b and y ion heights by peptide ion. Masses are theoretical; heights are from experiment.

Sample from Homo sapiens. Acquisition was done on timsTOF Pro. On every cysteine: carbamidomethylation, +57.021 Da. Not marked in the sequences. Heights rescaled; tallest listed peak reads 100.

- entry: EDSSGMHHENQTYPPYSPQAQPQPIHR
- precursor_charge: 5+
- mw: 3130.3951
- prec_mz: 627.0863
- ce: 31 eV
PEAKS
'1252.465' '36' [b11]
'881.321' '29' [b8]
'808.421' '50' [y14^2]
'759.894' '35' [y13^2]
'747.426' '83' [y6]
'744.262' '62' [b7]
'677.260' '38' [b12^2]
'650.373' '19' [y5]
'629.836' '49' [y11^2]
'626.736' '38' [b11^2]
'586.320' '66' [y10^2]
'562.707' '100' [b10^2]
'522.315' '49' [y4]
'425.262' '48' [y3]
'374.217' '37' [y6^2]
'312.178' '58' [y2]
'261.661' '56' [y4^2]

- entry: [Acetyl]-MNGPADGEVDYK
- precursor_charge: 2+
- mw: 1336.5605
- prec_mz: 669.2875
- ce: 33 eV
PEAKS
'1050.474' '50' [y10]
'896.400' '10' [y8]
'825.362' '56' [y7]
'710.336' '30' [y6]
'653.314' '42' [y5]
'425.203' '57' [y3]
'345.123' '83' [b3]
'310.176' '100' [y2]

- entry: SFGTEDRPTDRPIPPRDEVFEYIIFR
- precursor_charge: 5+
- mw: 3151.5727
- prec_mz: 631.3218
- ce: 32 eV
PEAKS
'1086.598' '45' [y8]
'946.009' '57' [y15^2]
'897.483' '73' [y14^2]
'840.461' '38' [y6]
'711.419' '40' [y5]
'631.792' '68' [b11^2]
'548.355' '70' [y4]
'435.271' '100' [y3]

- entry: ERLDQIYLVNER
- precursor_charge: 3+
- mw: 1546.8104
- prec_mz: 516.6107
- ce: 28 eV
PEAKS
'1031.552' '14' [b8]
'918.468' '6' [b7]
'906.504' '27' [y7]
'793.420' '31' [y6]
'755.405' '57' [b6]
'642.321' '86' [b5]
'630.357' '100' [y5]
'517.785' '11' [y8^2]
'517.273' '57' [y4]
'514.262' '46' [b4]
'418.204' '24' [y3]
'397.214' '74' [y6^2]
'304.162' '6' [y2]
'286.151' '42' [b2]

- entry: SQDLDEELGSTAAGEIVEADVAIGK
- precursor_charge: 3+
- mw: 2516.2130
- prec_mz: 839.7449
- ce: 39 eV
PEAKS
'1503.645' '52' [b15]
'1317.580' '35' [b13]
'1271.684' '6' [y13]
'1200.647' '25' [y12]
'1143.626' '48' [y11]
'1074.459' '32' [b10]
'1014.583' '100' [y10]
'987.427' '32' [b9]
'930.405' '52' [b8]
'901.499' '78' [y9]
'850.957' '55' [y18^2]
'817.321' '61' [b7]
'802.430' '81' [y8]
'688.278' '39' [b6]
'673.388' '53' [y7]
'602.351' '92' [y6]
'572.316' '45' [y11^2]
'559.236' '59' [b5]
'487.324' '71' [y5]
'451.253' '63' [y9^2]
'444.209' '39' [b4]
'388.255' '31' [y4]
'331.125' '50' [b3]
'317.218' '55' [y3]

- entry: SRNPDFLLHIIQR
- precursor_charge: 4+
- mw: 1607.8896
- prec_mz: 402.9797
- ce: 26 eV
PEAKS
'892.573' '31' [y7]
'779.489' '41' [y6]
'666.405' '49' [y5]
'577.838' '52' [y9^2]
'570.263' '35' [b5]
'529.346' '86' [y4]
'455.236' '11' [b4]
'416.262' '23' [y3]
'390.248' '52' [y6^2]
'359.169' '50' [b6^2]
'358.183' '100' [b3]
'333.706' '43' [y5^2]
'303.178' '98' [y2]

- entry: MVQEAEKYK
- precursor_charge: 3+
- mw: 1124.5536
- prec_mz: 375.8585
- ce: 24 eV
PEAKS
'895.452' '69' [y7]
'767.393' '42' [y6]
'638.351' '89' [y5]
'567.314' '100' [y4]
'497.764' '74' [y8^2]
'488.217' '56' [b4]
'438.271' '79' [y3]
'310.176' '54' [y2]

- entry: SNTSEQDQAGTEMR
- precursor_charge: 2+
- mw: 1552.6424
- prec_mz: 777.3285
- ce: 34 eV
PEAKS
'1251.527' '20' [y11]
'1035.452' '73' [y9]
'907.394' '49' [y8]
'890.349' '45' [b8]
'792.367' '65' [y7]
'762.290' '23' [b7]
'664.308' '100' [y6]
'593.271' '49' [y5]
'519.205' '90' [b5]
'390.162' '42' [b4]

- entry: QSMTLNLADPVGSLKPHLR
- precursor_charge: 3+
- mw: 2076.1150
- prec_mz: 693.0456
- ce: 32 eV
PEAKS
'1289.732' '33' [y12]
'1218.695' '44' [y11]
'1103.668' '20' [y10]
'1006.616' '24' [y9]
'975.035' '30' [y18^2]
'974.461' '19' [b9]
'907.547' '37' [y8]
'865.999' '21' [y16^2]
'850.526' '39' [y7]
'815.475' '43' [y15^2]
'788.397' '28' [b7]
'763.494' '25' [y6]
'758.933' '32' [y14^2]
'701.912' '26' [y13^2]
'675.313' '38' [b6]
'650.410' '50' [y5]
'645.370' '100' [y12^2]
'609.851' '63' [y11^2]
'552.338' '42' [y10^2]
'522.315' '47' [y4]
'448.186' '29' [b4]
'425.262' '75' [y3]
'288.203' '38' [y2]

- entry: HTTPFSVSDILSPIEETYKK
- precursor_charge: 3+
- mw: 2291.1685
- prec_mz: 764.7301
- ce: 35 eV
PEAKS
'1198.610' '20' [b11]
'1094.573' '21' [y9]
'1085.526' '28' [b10]
'1009.491' '4' [b18^2]
'1007.541' '44' [y8]
'972.442' '23' [b9]
'797.404' '19' [y6]
'671.315' '100' [b6]
'604.332' '33' [y10^2]
'584.283' '19' [b5]
'547.790' '43' [y9^2]
'539.319' '51' [y4]

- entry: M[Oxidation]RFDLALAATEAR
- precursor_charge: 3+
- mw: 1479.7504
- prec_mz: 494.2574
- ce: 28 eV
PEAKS
'863.444' '12' [b7]
'802.442' '24' [y8]
'750.360' '36' [b6]
'731.405' '49' [y7]
'679.323' '31' [b5]
'667.365' '33' [y12^2]
'618.321' '48' [y6]
'618.308' '100' [b11^2]
'589.314' '28' [y11^2]
'566.239' '72' [b4]
'547.283' '87' [y5]
'503.263' '47' [b9^2]
'476.246' '41' [y4]
'467.744' '35' [b8^2]
'451.212' '10' [b3]
'432.226' '27' [b7^2]
'375.684' '26' [b6^2]
'375.199' '64' [y3]
'246.156' '25' [y2]

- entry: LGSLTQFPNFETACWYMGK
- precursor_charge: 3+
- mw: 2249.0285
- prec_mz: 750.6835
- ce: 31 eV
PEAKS
'1016.433' '43' [y8]
'915.385' '51' [y7]
'825.858' '62' [y13^2]
'752.323' '55' [y12^2]
'747.404' '40' [b7]
'600.335' '28' [b6]
'508.720' '47' [y8^2]
'335.175' '43' [y3]
'258.145' '100' [b3]